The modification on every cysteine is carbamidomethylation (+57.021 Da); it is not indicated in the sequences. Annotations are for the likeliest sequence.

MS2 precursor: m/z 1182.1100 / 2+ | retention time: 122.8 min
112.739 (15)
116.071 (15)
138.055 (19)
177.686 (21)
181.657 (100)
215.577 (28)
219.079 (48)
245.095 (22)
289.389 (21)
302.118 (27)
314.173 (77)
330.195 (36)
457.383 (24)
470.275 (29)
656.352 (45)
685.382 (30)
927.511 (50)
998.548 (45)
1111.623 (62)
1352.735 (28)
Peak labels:
314.173 y3
1111.623 y10
927.511 y8
219.079 b2
998.548 y9
656.352 y5
470.275 y4
302.118 b3-H2O
Proposed sequence: M[Oxidation]ATITDSFQQLLAGTLWRPPT
Conf.: strong
Modifications: oxidation on M1
Molecular formula: C106H167N27O32S
Calculated monoisotopic mass: 2362.1991 Da
Precursor error: +2.7 ppm
Share of listed intensity explained: 52%
Observed mass: 2362.205 Da
Stretches of unproven order: M1-A2, T3-L11, G14-L16, P19-T21

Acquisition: The sample comes from Mycobacterium tuberculosis H37Rv. The protease here was trypsin. MS used: Orbitrap Eclipse.